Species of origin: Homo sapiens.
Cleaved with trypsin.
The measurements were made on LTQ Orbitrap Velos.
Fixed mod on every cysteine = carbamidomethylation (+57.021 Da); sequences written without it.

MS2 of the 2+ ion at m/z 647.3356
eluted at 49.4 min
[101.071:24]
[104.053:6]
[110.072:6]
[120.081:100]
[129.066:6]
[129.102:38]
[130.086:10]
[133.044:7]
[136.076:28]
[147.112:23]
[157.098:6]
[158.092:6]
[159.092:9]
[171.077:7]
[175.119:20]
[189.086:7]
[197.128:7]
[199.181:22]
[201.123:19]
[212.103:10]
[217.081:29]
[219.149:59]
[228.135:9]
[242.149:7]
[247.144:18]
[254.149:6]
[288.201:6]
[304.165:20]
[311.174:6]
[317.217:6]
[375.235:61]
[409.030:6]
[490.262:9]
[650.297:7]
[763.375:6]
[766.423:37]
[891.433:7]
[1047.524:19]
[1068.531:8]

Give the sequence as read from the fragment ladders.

Since the precursor at m/z 647.3356 has charge 2+, its neutral mass is 1292.657 Da.

y series, C-terminal residue first, counted from water plus a proton (19.018):
y1 175.119: +156.101 = R
y2 288.201: +113.082 = L/I
y3 375.235: +87.034 = S
y4 490.262: +115.027 = possibly D
y5 650.297: +160.035 = C(+57.02)
y6 763.375: +113.078 = L/I
y7 891.433: +128.058 = Q
y ion 1047.524: +156.091 = a gap that could be R, or G + V
The gap from the last y ion to the whole peptide (MH+) is 246.14, which corresponds to a gap that could be F + V

b ladder as read from the N-terminus, with a proton (1.007) as the base:
b2 247.144: +246.137 = a gap that could be F + V
b3 304.165: +57.021 = G

b 304.165 plus y 891.433 differs from the neutral mass plus two protons by 99.07 = V

The steps fix [246.137]GVQLC[115.027]SLR, where a mass stands for residues that they leave open. L is written for L/I.

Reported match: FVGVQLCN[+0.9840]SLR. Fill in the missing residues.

- FV: calculated 246.137, observed 246.137
- N[+0.9840]: calculated 115.027, observed 115.027
Whole peptide: calculated 1292.655 Da, measured 1292.657.

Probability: 0.99
Peak identities: 101.07 = Imm-Q, 120.08 = Imm-F, 129.10 = internal-VG-CO, 133.04 = Imm-C(cam), 157.10 = internal-VG, 158.09 = y1-NH3, 175.12 = y1, 201.12 = internal-SL, 219.15 = a2, 228.14 = internal-VQ, 242.15 = internal-QL, 247.14 = b2, 288.20 = y2, 304.17 = b3, 375.24 = y3, 490.26 = y4, 650.30 = y5, 763.38 = y6, 891.43 = y7, 1047.52 = y9